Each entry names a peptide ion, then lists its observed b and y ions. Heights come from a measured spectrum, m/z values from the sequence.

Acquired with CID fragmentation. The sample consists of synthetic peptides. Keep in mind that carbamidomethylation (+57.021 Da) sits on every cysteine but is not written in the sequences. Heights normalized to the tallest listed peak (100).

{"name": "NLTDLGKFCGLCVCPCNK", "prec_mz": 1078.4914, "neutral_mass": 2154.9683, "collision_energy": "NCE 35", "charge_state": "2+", "mz": [856.89,518.24,1414.57,937.37,964.93,1267.51,678.27,1638.74,1107.47,1478.71,1599.69,1219.61,889.48,777.34,1050.45,1049.51,800.35,948.42,914.40,1021.47,557.29,1542.67,1379.64,742.41,421.19,444.21,771.84,614.31,1712.77,1827.80,1005.44,1106.53,1895.83,868.40,707.79,690.33,634.26,554.24,819.88,610.31,329.18,1928.85,525.26,1735.80], "intensity": [100,83,70,54,48,48,43,40,35,34,30,25,24,21,20,18,17,16,16,12,10,10,10,10,7,7,7,6,6,4,4,3,3,3,2,2,1,1,1,1,1,1,1,1], "assignment": ["y14++","y4+","y11+","y7+","y16++","y10+","y5+","b14+","y9+","b13+","y13+","b11+","b8+","y6+","y8+","b9+","y13++","b16++","y15++","y17++","b5+","y12+","b12+","b7+","y3+","b4+","y12++","b6+","y14+","y15+","b17++","b10+","b16+","b15++","y11++","b12++","y10++","y9++","b14++","b11++","b3+","y16+","b9++","b15+"]}

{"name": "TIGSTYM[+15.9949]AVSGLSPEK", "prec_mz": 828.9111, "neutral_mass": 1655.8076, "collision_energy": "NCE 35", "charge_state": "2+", "mz": [717.38,460.24,1197.58,887.48,721.85,373.21,630.35,1442.68,1034.52,1284.61,816.45,940.44,778.39,1298.63,770.34,1027.48,1385.66,573.32,1510.71,623.30,649.82,693.33,599.29,272.16,359.19,1084.50,276.16,841.38,517.76,444.25,1381.67,1555.77], "intensity": [100,93,73,65,60,55,46,39,36,32,25,21,18,18,13,10,7,7,6,5,5,4,4,3,3,2,2,1,1,1,1,1], "assignment": ["y7+","y4+","y11+","y9+","y14++","y3+","y6+","y14+","y10+","b13+","y8+","b9+","y15++","y12+","b7+","b10+","y13+","y5+","b15+","b6+","y12++","y13++","y11++","b3+","b4+","b11+","y2+","b8+","y10++","y9++","b14+","y15+"]}

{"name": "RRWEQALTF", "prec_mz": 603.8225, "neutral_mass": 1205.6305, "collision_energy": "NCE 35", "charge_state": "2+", "mz": [499.29,521.28,470.76,414.22,267.13,378.70,314.67,313.21,628.33,579.31,1041.56,1050.54,940.51,756.39,894.44,380.22,525.77,827.43,451.26], "intensity": [100,90,87,39,30,19,19,19,18,10,6,4,4,4,3,2,2,2,1], "assignment": ["b3+","b8++","b7++","b6++","y2+","b5++","b4++","b2+","b4+","y5+","b8+","y8+","b7+","b5+","y7+","y3+","y8++","b6+","y4+"]}

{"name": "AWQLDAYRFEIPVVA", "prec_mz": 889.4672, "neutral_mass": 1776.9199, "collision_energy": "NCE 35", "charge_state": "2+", "mz": [1393.69,385.24,844.94,1392.75,795.41,1280.61,745.88,697.35,498.33,1279.67,774.44,386.18,848.39,640.34,640.81,1004.49,930.54,853.95,1093.60,685.33,1164.64,1151.56,499.27,614.29,1589.81,627.37,547.31,576.29,1520.81,258.12], "intensity": [100,40,39,35,20,11,8,7,6,4,4,4,4,3,3,3,3,2,2,1,1,1,1,1,1,1,1,1,1,1], "assignment": ["b11+","y4+","b14++","y12+","b13++","b10+","b12++","b11++","y5+","y11+","y7+","b3+","b7+","y11++","b10++","b8+","y8+","y14++","y9+","b6+","y10+","b9+","b4+","b5+","b13+","y6+","y9++","b9++","y13+","b2+"]}

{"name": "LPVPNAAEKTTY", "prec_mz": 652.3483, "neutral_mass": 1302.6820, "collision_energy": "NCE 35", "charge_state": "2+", "mz": [994.48,497.75,920.52,547.28,310.21,561.81,792.43,595.81,712.35,1093.55,211.14,512.27,1021.57,283.13,592.35,511.29,783.39,897.43,641.31,663.38,521.31,384.18,460.76,1122.62,407.27,1190.61,356.68,449.22,182.08,392.20], "intensity": [100,28,23,20,19,15,12,10,10,10,9,8,7,7,5,5,4,4,3,3,3,2,2,2,1,1,1,1,1,1], "assignment": ["y9+","y9++","b9+","y10++","b3+","b11++","b8+","y11++","y6+","y10+","b2+","y4+","b10+","y2+","b6+","b10++","y7+","y8+","y5+","b7+","b5+","y3+","b9++","b11+","b4+","y11+","y6++","y8++","y1+","y7++"]}

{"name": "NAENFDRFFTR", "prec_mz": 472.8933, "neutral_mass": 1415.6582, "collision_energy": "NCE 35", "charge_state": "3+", "mz": [616.30,551.78,651.81,186.09,421.22,494.75,315.13,424.19,570.30,423.24,363.71,429.17,276.17,571.26,285.66,175.12,691.27,847.37,576.24,621.78,212.12,726.40,994.44], "intensity": [100,24,14,7,4,4,3,2,2,2,2,2,1,1,1,1,1,1,1,1,1,1,1], "assignment": ["y9++","y8++","y10++","b2+","y6++","y7++","b3+","b7++","y4+","y3+","y5++","b4+","y2+","b9++","y4++","y1+","b6+","b7+","b5+","b10++","y3++","y5+","b8+"]}

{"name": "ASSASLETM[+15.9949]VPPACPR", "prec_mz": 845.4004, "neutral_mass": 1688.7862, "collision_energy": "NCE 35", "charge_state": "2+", "mz": [697.35,993.46,1258.60,432.20,796.41,1044.50,1418.63,1173.54,600.29,894.39,1090.51,943.45,272.17,1286.62,747.35,646.30,503.24,687.33,1373.66,587.27,517.26,766.37,1187.56,809.88,722.85,472.23,1515.68,317.15,404.18,1531.72,1444.69], "intensity": [100,45,24,20,15,9,8,7,6,5,4,3,3,2,2,2,1,1,1,1,1,1,1,1,1,1,1,1,1,1,1], "assignment": ["y6+","b10+","b13+","y3+","y7+","y9+","b14+","y10+","y5+","b9+","b11+","y8+","y2+","y11+","b8+","b7+","y4+","y12++","y12+","y10++","b6+","y14++","b12+","y15++","y13++","y8++","b15+","b4+","b5+","y14+","y13+"]}

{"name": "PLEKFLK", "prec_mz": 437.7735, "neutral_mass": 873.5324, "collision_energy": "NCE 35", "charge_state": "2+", "mz": [664.40,728.43,777.49,211.14,535.36,340.19,407.27,468.28,389.25,615.35,147.11,260.20,364.72,332.71,308.18,268.18], "intensity": [100,42,38,26,16,12,11,9,9,8,8,4,2,1,1,1], "assignment": ["y5+","b6+","y6+","b2+","y4+","b3+","y3+","b4+","y6++","b5+","y1+","y2+","b6++","y5++","b5++","y4++"]}

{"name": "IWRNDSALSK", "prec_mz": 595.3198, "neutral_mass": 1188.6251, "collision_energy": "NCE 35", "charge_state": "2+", "mz": [956.49,685.34,505.30,843.41,1043.53,234.14,538.78,347.23,772.37,734.37,456.27,890.47,522.27,418.27,570.31,445.74,422.21,620.33,300.17,478.75,1076.55,343.17,386.69,310.67,253.15], "intensity": [100,73,50,47,38,27,18,10,9,8,7,7,7,4,4,4,3,3,2,2,2,1,1,1,1], "assignment": ["b8+","b5+","y5+","b7+","b9+","y2+","y9++","y3+","b6+","y7+","b3+","y8+","b9++","y4+","b4+","y8++","b7++","y6+","b2+","b8++","y9+","b5++","b6++","y6++","y5++"]}

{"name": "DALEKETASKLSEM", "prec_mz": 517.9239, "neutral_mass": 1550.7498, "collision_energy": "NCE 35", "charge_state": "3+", "mz": [683.35,701.86,626.81,694.34,429.71,637.34,187.07,593.82,479.22,383.19,562.29,537.28,394.20,300.16,473.23,433.72,429.20,765.38,787.38,607.31,279.10,279.15,347.68,150.06,686.34,366.13,858.42,718.87,498.24,945.45,343.67,866.43,557.29,304.16,1073.55,1273.66,1186.63,995.47], "intensity": [100,73,45,36,20,15,12,11,9,8,7,7,7,7,6,6,6,5,5,5,5,5,5,4,4,4,3,2,2,1,1,1,1,1,1,1,1,1], "assignment": ["y12++","b13++","y11++","y6+","b8++","b12++","b2+","b11++","y4+","y7++","y10++","b10++","b7++","b3+","b9++","y8++","b4+","y7+","b7+","y5+","y2+","b5++","y6++","y1+","b6+","y3+","b8+","y13++","y9++","b9+","b6++","y8+","b5+","y5++","b10+","b12+","b11+","y9+"]}

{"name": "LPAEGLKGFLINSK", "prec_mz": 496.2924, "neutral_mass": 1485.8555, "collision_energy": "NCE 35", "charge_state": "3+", "mz": [687.39,638.87,538.83,778.45,603.35,461.27,574.36,211.14,709.42,581.33,468.25,411.22,457.26,348.19,453.77,721.42,513.80,282.18,389.73,670.88,913.51,287.68,510.32,1026.60,906.54,383.73,234.14,355.22,361.22,1076.65,766.45,627.37,231.14,147.11,1019.62,1139.68,1205.69], "intensity": [100,34,10,5,5,4,4,3,3,2,2,1,1,1,1,1,1,1,1,1,1,1,1,1,1,1,1,1,1,1,1,1,1,1,1,1,1], "assignment": ["y13++","y12++","y10++","y7+","y11++","y4+","y5+","b2+","b7+","b6+","b5+","b4+","b9++","y3+","y8++","y6+","b10++","b3+","y7++","b13++","b9+","y5++","y9++","b10+","y8+","b8++","y2+","b7++","y6++","y10+","b8+","b12++","y4++","y1+","y9+","b11+","y11+"]}

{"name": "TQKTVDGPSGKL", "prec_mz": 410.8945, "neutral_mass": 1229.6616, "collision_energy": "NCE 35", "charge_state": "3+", "mz": [501.28,501.30,251.16,337.18,558.32,230.11,230.13,279.67,673.35,404.25,550.29,565.31,365.69,317.22,730.37,132.10,358.21,459.26,457.73,486.24,437.24,260.20,873.47,914.46,772.42,971.48,159.11,414.22,827.43], "intensity": [100,100,32,26,24,22,22,20,17,15,10,9,9,7,6,4,2,2,2,1,1,1,1,1,1,1,1,1,1], "assignment": ["y10++","y5+","y5++","y7++","y6+","b2+","b4++","y6++","y7+","y4+","b11++","y11++","b7++","y3+","b7+","y1+","b3+","b4+","b9++","b10++","y9++","y2+","y9+","b9+","y8+","b10+","y3++","b8++","b8+"]}